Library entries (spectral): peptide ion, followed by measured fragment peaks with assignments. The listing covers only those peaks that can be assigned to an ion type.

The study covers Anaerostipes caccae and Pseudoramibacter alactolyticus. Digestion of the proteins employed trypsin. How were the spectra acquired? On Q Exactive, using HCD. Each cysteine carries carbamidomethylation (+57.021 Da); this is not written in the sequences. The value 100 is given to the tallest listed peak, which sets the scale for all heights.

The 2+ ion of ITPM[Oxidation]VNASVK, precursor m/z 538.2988
84.081  32% imm. K-NH3
86.097  100% imm. L/I
87.056  4% imm. N
129.102  50% y(1)-H2O+
130.086  15% y(1)-NH3+
147.113  21% y(1)+
159.077  5% AS internal
171.113  7% TP-CO internal
181.098  5% TP-H2O internal
187.145  20% a(2)+
199.108  4% TP internal
215.139  14% b(2)+
245.095  7% PM[Oxidation] internal
333.213  4% y(3)+
399.231  16% y(8)-CH4SO++
431.229  47% y(8)++
518.291  4% y(5)+
617.359  9% y(6)+
700.397  3% y(7)-CH4SO+
764.391  5% y(7)+
861.449  17% y(8)+
Confidence in the match: 90%

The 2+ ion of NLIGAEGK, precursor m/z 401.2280
84.045  1% imm. E-H2O
84.081  8% imm. K-NH3
86.097  66% imm. L/I
87.056  8% a(1)+
101.071  4% GA-CO internal
101.108  1% imm. K
102.055  4% imm. E
129.066  5% GA internal
129.103  12% y(1)-H2O+
130.086  3% y(1)-NH3+
147.113  7% y(1)+
171.113  4% IG internal
186.124  6% y(2)-H2O+
200.140  100% a(2)+
201.087  2% AE internal
204.135  27% y(2)+
211.108  2% b(2)-NH3+
228.134  26% b(2)+
242.150  4% IGA internal
258.108  4% GAE internal
315.130  2% GAEG internal
315.165  10% y(3)-H2O+
323.207  1% b(3)-H2O+
333.177  8% y(3)+
341.219  4% b(3)+
371.193  4% IGAE internal
404.215  6% y(4)+
443.225  2% y(5)-H2O+
461.236  40% y(5)+
556.309  2% y(6)-H2O+
574.320  31% y(6)+
687.399  1% y(7)+
Confidence in the match: 99%

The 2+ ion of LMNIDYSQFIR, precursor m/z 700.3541
101.071  15% imm. Q
104.053  21% imm. M
120.081  45% imm. F
136.076  33% imm. Y
158.092  10% y(1)-NH3+
175.119  26% y(1)+
200.139  36% NI-CO internal
217.137  71% a(2)+
228.134  11% NI internal
245.131  36% b(2)+
246.092  21% MN internal
288.203  8% y(2)+
343.163  13% NID internal
359.174  37% b(3)+
650.363  27% y(5)+
813.424  50% y(6)+
928.453  100% y(7)+
1041.540  34% y(8)+
1138.550  10% y(9)-NH3+
1155.577  83% y(9)+
1286.616  10% y(10)+
Confidence in the match: 99%

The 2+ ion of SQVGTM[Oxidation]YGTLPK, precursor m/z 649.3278
101.071  8% imm. Q
129.102  22% y(1)-H2O+
130.086  7% y(1)-NH3+
136.076  9% imm. Y
147.113  13% y(1)+
188.102  5% a(2)+
199.071  10% b(2)-NH3+
216.098  100% b(2)+
226.155  9% y(2)-H2O+
244.165  48% y(2)+
258.145  4% VGT internal
315.166  7% b(3)+
357.248  5% y(3)+
515.318  6% y(5)+
983.486  23% y(9)+
1064.535  4% y(10)-H2O+
1082.552  17% y(10)+
Confidence in the match: 99%